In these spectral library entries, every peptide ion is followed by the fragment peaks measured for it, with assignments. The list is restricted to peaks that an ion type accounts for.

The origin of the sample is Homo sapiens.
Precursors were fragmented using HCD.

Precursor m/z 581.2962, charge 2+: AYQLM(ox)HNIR
110.072 7 immonium H
136.076 100 immonium Y
175.119 35 y(1)
207.113 96 a(2)
235.108 30 b(2)
252.110 6 internal-HN
288.203 8 y(2)
292.129 8 internal-YQ
363.166 18 b(3)
385.222 5 y(3)-17
402.247 26 y(3)
539.306 43 y(4)
622.343 56 y(5)-64
686.347 26 y(5)
735.425 67 y(6)-64
799.424 23 y(6)
863.486 25 y(7)-64
Assignment confidence: 99%